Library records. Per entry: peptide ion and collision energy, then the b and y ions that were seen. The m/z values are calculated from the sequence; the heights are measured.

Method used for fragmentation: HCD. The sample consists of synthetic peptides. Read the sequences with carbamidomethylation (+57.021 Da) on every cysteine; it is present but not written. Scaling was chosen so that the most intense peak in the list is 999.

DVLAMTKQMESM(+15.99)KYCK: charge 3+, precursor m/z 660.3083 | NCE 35
picco 147.113 int. 700 <y1>
picco 215.103 int. 999 <b2>
picco 307.143 int. 419 <y2>
picco 328.187 int. 335 <b3>
picco 373.172 int. 41 <y5^2>
picco 399.224 int. 141 <b4>
picco 416.688 int. 28 <y6^2>
picco 470.207 int. 286 <y3>
picco 598.302 int. 149 <y4>
picco 674.807 int. 130 <y10^2>
picco 725.330 int. 213 <y11^2>
picco 790.851 int. 194 <y12^2>
picco 826.369 int. 261 <y13^2>
picco 832.369 int. 114 <y6>
picco 882.911 int. 192 <y14^2>
picco 961.412 int. 77 <y7>
picco 1220.511 int. 55 <y9>

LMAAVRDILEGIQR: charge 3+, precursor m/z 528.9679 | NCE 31
picco 175.119 int. 18 <y1>
picco 208.634 int. 1 <y3^2>
picco 245.132 int. 72 <b2>
picco 301.666 int. 1 <y5^2>
picco 303.178 int. 9 <y2>
picco 316.169 int. 15 <b3>
picco 358.208 int. 2 <y6^2>
picco 379.205 int. 5 <b7^2>
picco 387.206 int. 2 <b4>
picco 416.262 int. 6 <y3>
picco 435.747 int. 2 <b8^2>
picco 473.283 int. 56 <y4>
picco 550.315 int. 15 <y9^2>
picco 599.849 int. 41 <y10^2>
picco 602.326 int. 52 <y5>
picco 635.367 int. 123 <y11^2>
picco 642.376 int. 1 <b6>
picco 670.886 int. 999 <y12^2>
picco 715.410 int. 24 <y6>
picco 736.406 int. 274 <y13^2>
picco 757.403 int. 14 <b7>
picco 828.494 int. 8 <y7>
picco 870.487 int. 19 <b8>
picco 943.521 int. 6 <y8>
picco 983.571 int. 5 <b9>
picco 1112.613 int. 1 <b10>
picco 1169.635 int. 2 <b11>

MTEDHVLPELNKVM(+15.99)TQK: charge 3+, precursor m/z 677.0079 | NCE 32
picco 147.113 int. 629 <y1>
picco 233.095 int. 178 <b2>
picco 357.150 int. 40 <b6^2>
picco 375.713 int. 118 <y6^2>
picco 376.219 int. 221 <y3>
picco 413.692 int. 43 <b7^2>
picco 432.734 int. 163 <y7^2>
picco 462.218 int. 33 <b8^2>
picco 477.165 int. 47 <b4>
picco 489.276 int. 217 <y8^2>
picco 523.254 int. 279 <y4>
picco 526.740 int. 94 <b9^2>
picco 583.282 int. 44 <b10^2>
picco 602.324 int. 672 <y10^2>
picco 614.224 int. 400 <b5>
picco 622.323 int. 463 <y5>
picco 658.866 int. 337 <y11^2>
picco 708.400 int. 53 <y12^2>
picco 713.292 int. 736 <b6>
picco 750.418 int. 236 <y6>
picco 776.929 int. 79 <y13^2>
picco 826.376 int. 999 <b7>
picco 834.443 int. 136 <y14^2>
picco 864.461 int. 373 <y7>
picco 898.964 int. 172 <y15^2>
picco 941.956 int. 177 <b16^2>
picco 949.488 int. 225 <y16^2>
picco 977.545 int. 137 <y8>
picco 1052.472 int. 444 <b9>
picco 1165.556 int. 105 <b10>
picco 1203.640 int. 256 <y10>
picco 1279.599 int. 47 <b11>
picco 1316.724 int. 40 <y11>

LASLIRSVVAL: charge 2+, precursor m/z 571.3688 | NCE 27
picco 132.102 int. 262 <y1>
picco 185.128 int. 322 <b2>
picco 203.139 int. 611 <y2>
picco 272.160 int. 83 <b3>
picco 302.207 int. 70 <y3>
picco 371.235 int. 18 <b7^2>
picco 385.245 int. 46 <b4>
picco 420.769 int. 114 <b8^2>
picco 470.303 int. 180 <b9^2>
picco 479.308 int. 12 <y9^2>
picco 498.329 int. 15 <b5>
picco 505.821 int. 73 <b10^2>
picco 644.409 int. 143 <y6>
picco 654.430 int. 52 <b6>
picco 741.462 int. 42 <b7>
picco 757.493 int. 222 <y7>
picco 840.530 int. 463 <b8>
picco 870.577 int. 108 <y8>
picco 939.599 int. 999 <b9>
picco 957.609 int. 702 <y9>
picco 1010.636 int. 405 <b10>
picco 1028.646 int. 150 <y10>

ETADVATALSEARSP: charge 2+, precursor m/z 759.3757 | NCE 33
picco 116.071 int. 71 <y1>
picco 203.103 int. 167 <y2>
picco 231.098 int. 116 <b2>
picco 302.135 int. 56 <b3>
picco 359.204 int. 117 <y3>
picco 417.162 int. 286 <b4>
picco 430.241 int. 272 <y4>
picco 516.230 int. 116 <b5>
picco 559.283 int. 175 <y5>
picco 587.267 int. 66 <b6>
picco 644.331 int. 17 <y13^2>
picco 646.315 int. 543 <y6>
picco 658.328 int. 8 <b13^2>
picco 688.315 int. 23 <b7>
picco 759.400 int. 584 <y7>
picco 830.437 int. 481 <y8>
picco 872.436 int. 13 <b9>
picco 931.484 int. 775 <y9>
picco 959.468 int. 6 <b10>
picco 1002.521 int. 999 <y10>
picco 1101.590 int. 167 <y11>
picco 1216.617 int. 141 <y12>
picco 1287.654 int. 97 <y13>
picco 1315.649 int. 27 <b13>
picco 1402.681 int. 10 <b14>

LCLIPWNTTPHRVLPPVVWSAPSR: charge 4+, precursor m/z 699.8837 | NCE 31
picco 175.119 int. 312 <y1>
picco 274.122 int. 999 <b2>
picco 359.204 int. 291 <y3>
picco 387.206 int. 849 <b3>
picco 430.241 int. 295 <y4>
picco 497.263 int. 85 <b12^3>
picco 500.290 int. 158 <b4>
picco 517.273 int. 882 <y5>
picco 548.301 int. 500 <y10^2>
picco 600.331 int. 75 <b15^3>
picco 600.341 int. 75 <y16^3>
picco 703.352 int. 751 <y6>
picco 766.415 int. 200 <y20^3>
picco 794.924 int. 113 <b13^2>
picco 802.421 int. 440 <y7>
picco 813.444 int. 74 <b21^3>
picco 849.484 int. 420 <y15^2>
picco 851.466 int. 201 <b14^2>
picco 899.993 int. 78 <b15^2>
picco 900.007 int. 78 <y16^2>
picco 901.489 int. 127 <y8>
picco 950.531 int. 83 <y17^2>
picco 998.542 int. 252 <y9>
picco 1007.553 int. 193 <y18^2>
picco 1095.595 int. 284 <y10>
picco 1149.119 int. 124 <y20^2>

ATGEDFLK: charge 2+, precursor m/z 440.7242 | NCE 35
picco 147.113 int. 324 <y1>
picco 173.092 int. 334 <b2>
picco 230.114 int. 22 <b3>
picco 260.197 int. 353 <y2>
picco 405.206 int. 36 <y7^2>
picco 407.265 int. 264 <y3>
picco 522.292 int. 264 <y4>
picco 651.335 int. 184 <y5>
picco 708.356 int. 999 <y6>
picco 809.404 int. 219 <y7>

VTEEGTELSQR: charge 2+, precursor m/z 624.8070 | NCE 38
picco 175.119 int. 260 <y1>
picco 201.123 int. 282 <b2>
picco 303.178 int. 96 <y2>
picco 330.166 int. 33 <b3>
picco 390.210 int. 425 <y3>
picco 459.209 int. 12 <b4>
picco 503.294 int. 507 <y4>
picco 516.230 int. 6 <b5>
picco 617.278 int. 6 <b6>
picco 632.336 int. 320 <y5>
picco 733.384 int. 223 <y6>
picco 790.405 int. 999 <y7>
picco 919.448 int. 669 <y8>
picco 1048.491 int. 556 <y9>
picco 1149.538 int. 181 <y10>

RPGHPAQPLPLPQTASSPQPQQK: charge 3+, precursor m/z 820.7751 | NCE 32
picco 147.113 int. 133 <y1>
picco 275.171 int. 102 <y2>
picco 308.669 int. 102 <b6^2>
picco 372.699 int. 999 <b7^2>
picco 421.225 int. 286 <b8^2>
picco 448.242 int. 204 <b4>
picco 477.767 int. 699 <b9^2>
picco 500.283 int. 723 <y4>
picco 526.293 int. 443 <b10^2>
picco 582.835 int. 201 <b11^2>
picco 616.331 int. 160 <b6>
picco 648.831 int. 596 <y12^2>
picco 725.394 int. 457 <y6>
picco 744.390 int. 618 <b7>
picco 899.458 int. 250 <y8>
picco 954.527 int. 749 <b9>
picco 970.495 int. 214 <y9>
picco 1071.543 int. 460 <y10>
picco 1164.664 int. 857 <b11>
picco 1296.654 int. 704 <y12>
picco 1506.791 int. 201 <y14>